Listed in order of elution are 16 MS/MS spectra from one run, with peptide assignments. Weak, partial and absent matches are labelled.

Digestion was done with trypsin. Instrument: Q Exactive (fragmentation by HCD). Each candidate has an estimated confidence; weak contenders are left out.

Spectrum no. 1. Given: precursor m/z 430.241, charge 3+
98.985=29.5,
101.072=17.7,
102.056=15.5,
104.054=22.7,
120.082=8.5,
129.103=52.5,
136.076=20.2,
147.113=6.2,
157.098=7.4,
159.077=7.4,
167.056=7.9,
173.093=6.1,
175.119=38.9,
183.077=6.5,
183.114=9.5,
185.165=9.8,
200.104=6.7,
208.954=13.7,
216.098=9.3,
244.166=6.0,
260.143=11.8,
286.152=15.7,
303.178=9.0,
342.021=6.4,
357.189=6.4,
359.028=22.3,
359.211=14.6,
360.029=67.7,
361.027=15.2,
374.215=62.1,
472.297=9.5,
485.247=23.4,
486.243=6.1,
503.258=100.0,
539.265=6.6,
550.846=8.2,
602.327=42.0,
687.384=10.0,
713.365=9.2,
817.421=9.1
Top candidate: MKVISQVEAQR (firm)
Chemical formula: C54H97N17O17S
Calculated monoisotopic mass: 1287.6969 Da
Backbone bonds with an ion: 8 of 10
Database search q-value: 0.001
Measured neutral mass: 1287.701 Da
Assignments: 175.119 y1, 303.178 y2, 374.215 y3, 503.258 y4, 602.327 y5, 817.421 y7, 260.143 b2, 359.211 b3, 472.297 b4, 687.384 b6, 286.152 y2-NH3, 357.189 y3-NH3, 485.247 y4-H2O, 713.365 y6-NH3, 200.104 internal-AQ, 216.098 internal-SQ, 101.072 imm. Q, 102.056 imm. E, 104.054 imm. M

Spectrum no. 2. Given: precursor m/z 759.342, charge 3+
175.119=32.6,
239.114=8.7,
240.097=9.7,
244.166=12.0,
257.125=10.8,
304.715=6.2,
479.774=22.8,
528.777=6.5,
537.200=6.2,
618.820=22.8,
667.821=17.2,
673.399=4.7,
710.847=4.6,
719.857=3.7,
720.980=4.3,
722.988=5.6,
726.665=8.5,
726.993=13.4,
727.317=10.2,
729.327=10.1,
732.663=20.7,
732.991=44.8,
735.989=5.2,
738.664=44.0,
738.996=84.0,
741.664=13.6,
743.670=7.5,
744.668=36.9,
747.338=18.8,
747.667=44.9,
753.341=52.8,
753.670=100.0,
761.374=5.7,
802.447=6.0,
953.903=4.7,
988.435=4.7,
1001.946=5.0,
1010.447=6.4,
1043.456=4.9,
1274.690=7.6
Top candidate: QQIEEATSDYDREKLQER + a calcium ion in place of two protons (+37.947 Da) (site open) (tentative)
Measured neutral mass: 2275.004 Da
Assignments: 175.119 y1, 673.399 y5, 802.447 y6, 479.774 y7++, 618.820 y9++, 719.857 y11++, 953.903 y15++, 1010.447 y16++, 257.125 b2, 528.777 y8-NH3++, 667.821 y10-NH3++, 710.847 y11-H2O++, 761.374 y12-H2O++, 1001.946 y16-NH3++, 239.114 b2-H2O, 240.097 b2-NH3, 753.341 parent-H2O+++, 753.670 parent-NH3+++

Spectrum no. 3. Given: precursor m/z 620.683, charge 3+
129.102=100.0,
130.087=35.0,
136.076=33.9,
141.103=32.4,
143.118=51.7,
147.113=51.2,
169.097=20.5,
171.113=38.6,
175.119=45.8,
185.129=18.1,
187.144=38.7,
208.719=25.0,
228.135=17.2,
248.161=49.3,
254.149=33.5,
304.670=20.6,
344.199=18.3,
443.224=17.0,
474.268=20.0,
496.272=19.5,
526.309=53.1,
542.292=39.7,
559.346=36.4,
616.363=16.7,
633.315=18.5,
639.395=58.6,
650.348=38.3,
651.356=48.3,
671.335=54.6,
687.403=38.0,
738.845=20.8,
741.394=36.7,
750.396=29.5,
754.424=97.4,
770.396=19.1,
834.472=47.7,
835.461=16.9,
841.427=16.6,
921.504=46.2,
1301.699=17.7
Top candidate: GRNVVLDK[Carbamidomethyl]SFGAPTITK (fair)
Measured neutral mass: 1859.027 Da
Assignments: 147.113 y1, 248.161 y2, 559.346 y5, 687.403 y7, 834.472 y8, 921.504 y9, 526.309 b5, 639.395 b6, 754.424 b7, 1301.699 b12, 651.356 b12++, 750.396 b14++, 129.102 y1-H2O, 130.087 y1-NH3, 741.394 b14-H2O++, 141.103 internal-AP-CO, 169.097 internal-AP

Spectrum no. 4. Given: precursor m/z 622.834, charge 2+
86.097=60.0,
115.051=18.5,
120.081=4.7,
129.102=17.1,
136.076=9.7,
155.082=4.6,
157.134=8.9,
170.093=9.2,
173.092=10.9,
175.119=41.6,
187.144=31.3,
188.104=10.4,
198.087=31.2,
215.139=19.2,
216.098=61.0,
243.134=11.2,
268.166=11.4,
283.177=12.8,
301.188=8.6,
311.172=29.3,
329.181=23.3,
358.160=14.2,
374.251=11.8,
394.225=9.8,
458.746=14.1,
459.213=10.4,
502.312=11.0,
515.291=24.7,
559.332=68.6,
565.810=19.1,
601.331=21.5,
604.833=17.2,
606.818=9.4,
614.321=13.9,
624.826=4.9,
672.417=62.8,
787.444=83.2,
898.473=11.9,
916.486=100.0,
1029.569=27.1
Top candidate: [Carbamyl]-ATLEDLGQAKR (good)
Chemical formula: C51H89N17O19
Calculated monoisotopic mass: 1243.6521 Da
Backbone bonds with an ion: 9 of 10
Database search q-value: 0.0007
Measured neutral mass: 1243.653 Da
Assignments: 175.119 y1, 374.251 y3, 502.312 y4, 559.332 y5, 672.417 y6, 787.444 y7, 394.225 y7++, 916.486 y8, 458.746 y8++, 1029.569 y9, 515.291 y9++, 565.810 y10++, 115.051 b1, 216.098 b2, 329.181 b3, 898.473 y8-H2O, 198.087 b2-H2O, 311.172 b3-H2O, 188.104 a2, 301.188 a3, 614.321 parent-NH3++, 187.144 internal-TL-CO, 215.139 internal-TL, 243.134 internal-LE, 358.160 internal-LED, 86.097 imm. L/I

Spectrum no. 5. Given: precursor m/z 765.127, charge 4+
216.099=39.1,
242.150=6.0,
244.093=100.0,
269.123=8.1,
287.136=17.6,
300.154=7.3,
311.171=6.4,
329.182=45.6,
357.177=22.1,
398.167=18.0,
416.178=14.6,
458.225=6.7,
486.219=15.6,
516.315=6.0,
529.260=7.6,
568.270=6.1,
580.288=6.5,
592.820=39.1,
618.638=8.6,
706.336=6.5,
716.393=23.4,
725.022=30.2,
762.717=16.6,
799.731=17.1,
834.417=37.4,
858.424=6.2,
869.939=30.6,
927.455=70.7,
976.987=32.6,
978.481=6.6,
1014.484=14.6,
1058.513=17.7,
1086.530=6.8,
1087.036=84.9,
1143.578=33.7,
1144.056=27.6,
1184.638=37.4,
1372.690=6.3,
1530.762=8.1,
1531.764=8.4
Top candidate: DAGIEASQIGYVN[Deamidated]AHGTSTPAGDKAEAQAVK (firm)
Chemical formula: C129H205N37O49
Calculated monoisotopic mass: 3056.4687 Da
Backbone bonds with an ion: 15 of 30
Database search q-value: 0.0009
Measured neutral mass: 3056.479 Da
Assignments: 516.315 y5, 716.393 y7, 1184.638 y12, 592.820 y12++, 1372.690 y14, 1530.762 y16, 834.417 y17++, 869.939 y18++, 580.288 y18+++, 927.455 y19++, 618.638 y19+++, 976.987 y20++, 1058.513 y21++, 1087.036 y22++, 725.022 y22+++, 1143.578 y23++, 762.717 y23+++, 244.093 b3, 357.177 b4, 486.219 b5, 216.099 a3, 329.182 a4, 458.225 a5, 242.150 internal-QI, 269.123 internal-ASQ-H2O, 287.136 internal-ASQ, 300.154 internal-GIE, 416.178 internal-EASQ, 1531.764 y16 isotope

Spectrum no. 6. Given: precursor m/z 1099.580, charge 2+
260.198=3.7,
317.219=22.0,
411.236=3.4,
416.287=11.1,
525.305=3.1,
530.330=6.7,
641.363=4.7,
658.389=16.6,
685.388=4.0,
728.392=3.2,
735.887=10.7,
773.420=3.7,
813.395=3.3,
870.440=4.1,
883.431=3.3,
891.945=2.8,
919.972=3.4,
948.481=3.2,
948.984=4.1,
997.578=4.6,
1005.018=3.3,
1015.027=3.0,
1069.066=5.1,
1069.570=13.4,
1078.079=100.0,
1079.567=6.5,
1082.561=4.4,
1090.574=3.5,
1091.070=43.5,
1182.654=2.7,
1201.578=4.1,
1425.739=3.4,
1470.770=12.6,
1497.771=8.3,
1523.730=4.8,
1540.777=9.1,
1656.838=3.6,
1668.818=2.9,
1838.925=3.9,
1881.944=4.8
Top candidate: [Carbamyl]-VASKLADLRGQNEDQNVGIK (tentative); alternatively VASK[Carbamyl]LADLRGQNEDQNVGIK (speculative)
Too few site-determining ions to place the modification firmly.
Measured neutral mass: 2197.145 Da
Assignments (top candidate): 260.198 y2, 317.219 y3, 416.287 y4, 530.330 y5, 658.389 y6, 773.420 y7, 1201.578 y11, 1470.770 y13, 735.887 y13++, 1656.838 y15, 728.392 b7, 997.578 b9, 1182.654 b11, 1425.739 b13, 1540.777 b14, 1668.818 b15, 891.945 b16++, 1881.944 b17, 641.363 y6-NH3, 411.236 b4-H2O, 525.305 b5-NH3, 1523.730 b14-NH3, 883.431 b16-NH3++, 1090.574 parent-H2O++, 1091.070 parent-NH3++

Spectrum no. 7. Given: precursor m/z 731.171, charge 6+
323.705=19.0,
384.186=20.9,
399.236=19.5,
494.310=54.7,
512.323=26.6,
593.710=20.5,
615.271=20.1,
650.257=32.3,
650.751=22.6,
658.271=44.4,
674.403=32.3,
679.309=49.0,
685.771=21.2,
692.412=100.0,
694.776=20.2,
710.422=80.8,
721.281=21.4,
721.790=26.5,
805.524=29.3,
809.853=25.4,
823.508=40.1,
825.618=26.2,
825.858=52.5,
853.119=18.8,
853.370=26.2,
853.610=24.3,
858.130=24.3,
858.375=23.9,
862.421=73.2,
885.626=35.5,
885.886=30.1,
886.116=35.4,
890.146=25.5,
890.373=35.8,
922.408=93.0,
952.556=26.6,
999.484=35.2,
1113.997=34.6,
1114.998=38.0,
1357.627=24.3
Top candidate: EIRIPTLEEC[Carbamidomethyl]DVC[Carbamidomethyl]HGSGAKPGTQPQTC[Carbamidomethyl]PTC[Carbamidomethyl]HGSGQVQMR selected as M+3 (good)
Chemical formula: C177H288N58O62S5
Calculated monoisotopic mass: 4377.9770 Da
Backbone bonds with an ion: 11 of 38
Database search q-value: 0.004
Measured neutral mass: 4380.982 Da (M+3 peak)
Assignments: 862.421 y8, 999.484 y9, 1357.627 y12, 679.309 y12++, 809.853 y14++, 922.408 y16++, 615.271 y16+++, 1113.997 y20++, 399.236 b3, 512.323 b4, 710.422 b6, 823.508 b7, 952.556 b8, 494.310 b4-H2O, 692.412 b6-H2O

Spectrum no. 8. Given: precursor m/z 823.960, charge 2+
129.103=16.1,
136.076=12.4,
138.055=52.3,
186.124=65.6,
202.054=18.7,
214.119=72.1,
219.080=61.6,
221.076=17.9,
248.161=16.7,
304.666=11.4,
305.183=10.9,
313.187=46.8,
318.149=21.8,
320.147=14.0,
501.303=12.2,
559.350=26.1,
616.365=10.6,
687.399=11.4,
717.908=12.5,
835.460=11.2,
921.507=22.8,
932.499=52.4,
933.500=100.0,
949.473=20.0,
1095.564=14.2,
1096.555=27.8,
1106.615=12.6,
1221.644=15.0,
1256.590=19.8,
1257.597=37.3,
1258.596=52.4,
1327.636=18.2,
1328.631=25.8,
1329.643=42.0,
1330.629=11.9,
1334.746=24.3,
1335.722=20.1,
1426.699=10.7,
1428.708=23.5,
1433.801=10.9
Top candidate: NVVLDK[Carbamidomethyl]SFGAPTITK (fair)
Measured neutral mass: 1645.905 Da
Assignments: 248.161 y2, 559.350 y5, 687.399 y7, 921.507 y9, 1106.615 y10, 1221.644 y11, 1334.746 y12, 1433.801 y13, 214.119 b2, 313.187 b3, 129.103 y1-H2O, 186.124 a2

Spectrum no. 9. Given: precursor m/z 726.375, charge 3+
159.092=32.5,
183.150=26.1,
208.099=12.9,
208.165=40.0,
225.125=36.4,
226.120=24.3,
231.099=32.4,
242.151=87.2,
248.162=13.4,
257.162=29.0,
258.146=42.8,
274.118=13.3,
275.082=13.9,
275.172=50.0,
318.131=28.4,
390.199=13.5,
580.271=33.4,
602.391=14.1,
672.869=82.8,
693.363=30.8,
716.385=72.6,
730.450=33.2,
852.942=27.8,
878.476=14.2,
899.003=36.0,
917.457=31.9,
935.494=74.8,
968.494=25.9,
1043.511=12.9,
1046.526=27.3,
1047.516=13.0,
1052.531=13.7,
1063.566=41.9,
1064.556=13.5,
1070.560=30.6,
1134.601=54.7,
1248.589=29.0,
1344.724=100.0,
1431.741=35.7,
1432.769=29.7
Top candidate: IQTESWSPLAQGGKGVFDQK selected as M+1 (firm)
Chemical formula: C97H150N26O31
Calculated monoisotopic mass: 2175.0960 Da
Backbone bonds with an ion: 12 of 19
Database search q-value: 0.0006
Measured neutral mass: 2176.103 Da (M+1 peak)
Assignments: 275.172 y2, 390.199 y3, 693.363 y6, 878.476 y8, 935.494 y9, 1063.566 y10, 1134.601 y11, 1344.724 y13, 672.869 y13++, 1431.741 y14, 716.385 y14++, 852.942 y16++, 917.457 y17++, 242.151 b2, 257.162 y2-H2O, 258.146 y2-NH3, 1046.526 y10-NH3, 225.125 b2-NH3, 231.099 internal-TE, 274.118 internal-SW, 318.131 internal-TES, 159.092 imm. W

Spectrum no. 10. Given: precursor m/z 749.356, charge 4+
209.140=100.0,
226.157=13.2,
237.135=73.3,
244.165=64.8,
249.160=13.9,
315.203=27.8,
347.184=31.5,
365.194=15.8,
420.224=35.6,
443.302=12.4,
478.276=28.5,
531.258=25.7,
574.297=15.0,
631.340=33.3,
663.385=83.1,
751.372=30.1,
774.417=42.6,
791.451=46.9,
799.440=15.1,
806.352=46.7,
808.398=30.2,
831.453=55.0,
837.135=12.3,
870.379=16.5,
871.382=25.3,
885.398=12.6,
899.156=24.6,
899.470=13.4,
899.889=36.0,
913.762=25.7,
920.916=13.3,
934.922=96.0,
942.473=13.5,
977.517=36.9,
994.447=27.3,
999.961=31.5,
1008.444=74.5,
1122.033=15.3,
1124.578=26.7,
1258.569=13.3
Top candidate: HVQLSGEGWDADRC[Carbamidomethyl]WAFWQGYKAPK selected as M+2 (firm)
Chemical formula: C137H190N38O37S
Calculated monoisotopic mass: 2991.3875 Da
Backbone bonds with an ion: 15 of 24
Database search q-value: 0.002
Measured neutral mass: 2993.395 Da (M+2 peak)
Assignments: 244.165 y2, 315.203 y3, 443.302 y4, 663.385 y6, 791.451 y7, 977.517 y8, 1124.578 y9, 942.473 y15++, 999.961 y16++, 237.135 b2, 365.194 b3, 478.276 b4, 751.372 b7, 808.398 b8, 806.352 b14++, 934.922 b16++, 1008.444 b17++, 226.157 y2-H2O, 774.417 y7-NH3, 347.184 b3-H2O, 209.140 a2, 420.224 internal-GYKA

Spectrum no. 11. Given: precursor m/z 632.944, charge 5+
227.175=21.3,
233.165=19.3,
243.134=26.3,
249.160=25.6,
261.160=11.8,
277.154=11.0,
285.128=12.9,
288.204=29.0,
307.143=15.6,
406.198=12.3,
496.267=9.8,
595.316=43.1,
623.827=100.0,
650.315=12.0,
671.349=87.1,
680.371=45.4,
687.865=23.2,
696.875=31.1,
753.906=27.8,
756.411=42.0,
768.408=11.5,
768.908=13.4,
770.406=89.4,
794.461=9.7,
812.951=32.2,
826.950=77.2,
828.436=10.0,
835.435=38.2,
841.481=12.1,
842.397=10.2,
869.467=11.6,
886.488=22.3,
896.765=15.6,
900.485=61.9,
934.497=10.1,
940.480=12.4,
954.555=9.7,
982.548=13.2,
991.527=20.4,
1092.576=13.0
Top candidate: SRAGLADPNRPIGSFLFLGPTGVGKTELC[Carbamidomethyl]K selected as M+2 (good)
Chemical formula: C140H228N40O41S
Calculated monoisotopic mass: 3157.6706 Da
Backbone bonds with an ion: 14 of 29
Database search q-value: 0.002
Measured neutral mass: 3159.684 Da (M+2 peak)
Assignments: 307.143 y2, 650.315 y5, 835.435 y7, 934.497 y8, 991.527 y9, 496.267 y9++, 1092.576 y10, 595.316 y11++, 623.827 y12++, 680.371 y13++, 753.906 y14++, 671.349 b7, 768.408 b8, 696.875 b14++, 770.406 b15++, 826.950 b16++, 900.485 b17++, 687.865 b14-H2O++, 233.165 internal-FL-CO, 243.134 internal-EL, 261.160 internal-FL

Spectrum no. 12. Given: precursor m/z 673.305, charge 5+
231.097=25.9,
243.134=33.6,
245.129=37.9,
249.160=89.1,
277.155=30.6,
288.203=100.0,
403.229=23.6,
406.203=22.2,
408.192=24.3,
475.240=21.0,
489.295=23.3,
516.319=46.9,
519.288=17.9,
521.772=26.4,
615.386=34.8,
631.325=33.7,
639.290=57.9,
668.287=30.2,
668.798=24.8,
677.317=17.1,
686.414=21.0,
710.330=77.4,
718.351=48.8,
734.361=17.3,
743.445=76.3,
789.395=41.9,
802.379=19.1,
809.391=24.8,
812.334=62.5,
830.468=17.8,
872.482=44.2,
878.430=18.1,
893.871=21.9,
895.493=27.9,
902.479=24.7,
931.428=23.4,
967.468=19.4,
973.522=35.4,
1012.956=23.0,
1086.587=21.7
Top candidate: RYGFDAVSAVTPFYYPFSFEEHC[Carbamidomethyl]DHYR selected as M+2 (good)
Chemical formula: C157H206N38O44S
Calculated monoisotopic mass: 3359.4771 Da
Backbone bonds with an ion: 7 of 26
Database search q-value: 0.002
Measured neutral mass: 3361.489 Da (M+2 peak)
Assignments: 475.240 y3, 812.334 y12++, 893.871 y13++, 639.290 b5, 710.330 b6, 809.391 b7, 967.468 b9, 878.430 b8-H2O, 408.192 internal-PFY

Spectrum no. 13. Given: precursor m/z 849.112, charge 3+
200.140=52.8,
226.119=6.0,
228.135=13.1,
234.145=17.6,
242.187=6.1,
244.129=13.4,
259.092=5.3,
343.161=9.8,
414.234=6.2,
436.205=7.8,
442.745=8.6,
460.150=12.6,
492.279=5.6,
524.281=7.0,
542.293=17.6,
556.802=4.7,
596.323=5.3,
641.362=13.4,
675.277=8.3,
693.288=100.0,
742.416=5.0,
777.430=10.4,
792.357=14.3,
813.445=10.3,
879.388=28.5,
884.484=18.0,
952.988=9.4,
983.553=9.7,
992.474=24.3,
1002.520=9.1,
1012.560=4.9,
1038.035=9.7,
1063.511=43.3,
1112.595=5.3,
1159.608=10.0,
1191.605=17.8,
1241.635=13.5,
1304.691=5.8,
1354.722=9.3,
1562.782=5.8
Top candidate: [Carbamidomethyl]-GIDKAVTAAVEELKALSVPC[Carbamidomethyl]SDSK (fair)
Measured neutral mass: 2544.314 Da
Assignments: 234.145 y2, 436.205 y4, 693.288 y6, 792.357 y7, 879.388 y8, 992.474 y9, 1063.511 y10, 1191.605 y11, 1304.691 y12, 1562.782 y14, 952.988 y18++, 1002.520 y19++, 1038.035 y20++, 1159.608 y22++, 228.135 b2, 343.161 b3, 542.293 b5, 641.362 b6, 742.416 b7, 813.445 b8, 884.484 b9, 442.745 b9++, 983.553 b10, 492.279 b10++, 1112.595 b11, 556.802 b11++, 1241.635 b12, 1354.722 b13, 777.430 b15++, 675.277 y6-H2O, 524.281 b5-H2O, 200.140 a2, 242.187 internal-LK, 244.129 internal-DK, 259.092 internal-EE, 414.234 internal-DKAV, 460.150 internal-PC[Carbamidomethyl]SD

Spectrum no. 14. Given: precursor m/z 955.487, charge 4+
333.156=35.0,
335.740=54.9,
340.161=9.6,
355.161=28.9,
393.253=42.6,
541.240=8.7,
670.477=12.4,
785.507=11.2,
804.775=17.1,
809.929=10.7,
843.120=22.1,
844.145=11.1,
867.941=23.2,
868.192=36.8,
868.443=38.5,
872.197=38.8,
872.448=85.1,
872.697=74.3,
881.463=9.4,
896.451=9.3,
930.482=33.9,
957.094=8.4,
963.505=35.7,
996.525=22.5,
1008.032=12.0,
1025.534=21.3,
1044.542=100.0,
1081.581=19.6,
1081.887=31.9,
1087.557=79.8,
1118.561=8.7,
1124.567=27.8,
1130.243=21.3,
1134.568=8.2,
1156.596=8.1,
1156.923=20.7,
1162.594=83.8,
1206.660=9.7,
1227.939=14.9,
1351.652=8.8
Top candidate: FANPQEGSVVFDDQIRGPIEFSNQELDDLIIRR selected as M+1 (good)
Chemical formula: C168H261N47O55
Calculated monoisotopic mass: 3816.9071 Da
Backbone bonds with an ion: 15 of 32
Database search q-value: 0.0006
Measured neutral mass: 3817.919 Da (M+1 peak)
Assignments: 670.477 y5, 335.740 y5++, 785.507 y6, 393.253 y6++, 809.929 y13++, 1008.032 y17++, 1206.660 y20++, 804.775 y20+++, 843.120 y21+++, 881.463 y22+++, 930.482 y23+++, 963.505 y24+++, 996.525 y25+++, 1025.534 y26+++, 1044.542 y27+++, 1087.557 y28+++, 1130.243 y29+++, 1162.594 y30+++, 872.197 y30++++, 333.156 b3, 541.240 b5-NH3, 340.161 internal-NPQ, 355.161 internal-PQE, 872.448 y30++++ isotope, 872.697 y30++++ 2nd isotope

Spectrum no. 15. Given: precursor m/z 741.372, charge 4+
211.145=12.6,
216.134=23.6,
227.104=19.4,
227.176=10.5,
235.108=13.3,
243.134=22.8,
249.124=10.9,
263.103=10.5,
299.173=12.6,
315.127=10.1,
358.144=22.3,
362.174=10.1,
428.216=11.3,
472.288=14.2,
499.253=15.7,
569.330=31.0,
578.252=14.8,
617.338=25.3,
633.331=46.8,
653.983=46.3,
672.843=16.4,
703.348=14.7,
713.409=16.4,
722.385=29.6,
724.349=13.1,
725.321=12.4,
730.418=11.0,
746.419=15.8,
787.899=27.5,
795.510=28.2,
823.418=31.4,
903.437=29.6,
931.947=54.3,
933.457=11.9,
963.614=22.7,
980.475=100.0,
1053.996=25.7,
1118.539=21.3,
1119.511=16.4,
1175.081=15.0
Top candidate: ALENALLEFPGC[Carbamidomethyl]AMVISHDRWFLDR selected as M+2 (firm)
Chemical formula: C133H202N36O37S2
Calculated monoisotopic mass: 2959.4473 Da
Backbone bonds with an ion: 12 of 24
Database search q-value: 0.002
Measured neutral mass: 2961.459 Da (M+2 peak)
Assignments: 672.843 y10++, 722.385 y11++, 787.899 y12++, 823.418 y13++, 903.437 y14++, 931.947 y15++, 980.475 y16++, 653.983 y16+++, 1053.996 y17++, 1118.539 y18++, 1175.081 y19++, 428.216 b4, 499.253 b5, 227.176 internal-LL, 243.134 internal-LE, 299.173 internal-NAL

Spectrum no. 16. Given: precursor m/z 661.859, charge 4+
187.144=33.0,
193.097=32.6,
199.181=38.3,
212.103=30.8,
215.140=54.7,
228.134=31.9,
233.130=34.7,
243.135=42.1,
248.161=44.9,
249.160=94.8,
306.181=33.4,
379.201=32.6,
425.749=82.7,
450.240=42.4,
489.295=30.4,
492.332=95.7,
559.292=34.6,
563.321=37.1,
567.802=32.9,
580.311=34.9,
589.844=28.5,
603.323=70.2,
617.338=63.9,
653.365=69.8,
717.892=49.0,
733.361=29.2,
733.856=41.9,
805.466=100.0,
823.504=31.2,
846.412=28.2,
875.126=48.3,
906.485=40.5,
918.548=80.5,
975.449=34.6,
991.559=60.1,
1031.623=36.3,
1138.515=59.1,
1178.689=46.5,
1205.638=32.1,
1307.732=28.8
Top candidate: KIIHPMGEIDAMEFLINKLAMTK selected as M+1 (firm)
Chemical formula: C119H199N29O32S3
Calculated monoisotopic mass: 2642.3998 Da
Backbone bonds with an ion: 13 of 22
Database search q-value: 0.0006
Measured neutral mass: 2643.407 Da (M+1 peak)
Assignments: 248.161 y2, 379.201 y3, 450.240 y4, 563.321 y5, 805.466 y7, 918.548 y8, 1031.623 y9, 1178.689 y10, 589.844 y10++, 1307.732 y11, 492.332 b4, 906.485 b8, 567.802 b10++, 1205.638 b11, 603.323 b11++, 733.361 b13++, 559.292 b10-NH3++, 215.140 internal-EI-CO, 228.134 internal-IN, 243.135 internal-EI, 733.856 b13++ isotope